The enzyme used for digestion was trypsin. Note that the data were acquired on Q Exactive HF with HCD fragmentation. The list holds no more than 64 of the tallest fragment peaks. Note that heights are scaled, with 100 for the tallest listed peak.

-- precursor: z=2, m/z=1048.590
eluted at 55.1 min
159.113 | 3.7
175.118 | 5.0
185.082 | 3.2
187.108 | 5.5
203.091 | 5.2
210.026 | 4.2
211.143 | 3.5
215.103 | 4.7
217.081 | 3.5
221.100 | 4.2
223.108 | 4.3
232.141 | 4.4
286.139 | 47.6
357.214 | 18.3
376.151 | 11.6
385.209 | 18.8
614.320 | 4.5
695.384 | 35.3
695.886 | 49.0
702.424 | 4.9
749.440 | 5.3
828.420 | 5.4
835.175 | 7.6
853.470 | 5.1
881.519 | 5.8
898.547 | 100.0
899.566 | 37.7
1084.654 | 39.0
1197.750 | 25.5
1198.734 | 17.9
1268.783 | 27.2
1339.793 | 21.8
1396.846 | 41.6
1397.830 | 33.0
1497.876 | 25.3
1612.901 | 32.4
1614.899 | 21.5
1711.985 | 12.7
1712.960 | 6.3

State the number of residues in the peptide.
Its length is 22 residues.

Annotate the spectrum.
898.547: y9, 286.139: b3, 1396.846: y15, 1084.654: y11, 1612.901: y17, 1268.783: y13, 1197.750: y12, 1497.876: y16, 1339.793: y14, 385.209: b4, 357.214: a4, 1711.985: y18, 881.519: y9-17, 187.108: internal SV, 828.420: b9, 749.440: y16^2, 175.118: y1, 702.424: y7, 215.103: internal DV, 232.141: y2, 159.113: internal SV-28, 217.081: internal DT

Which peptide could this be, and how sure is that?
GLDVVDTGAAISVPVGKATLGR 99%

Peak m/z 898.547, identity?
The peak at m/z 898.547 belongs to y9, i.e. the last 9 residues (PVGKATLGR), charge 1+.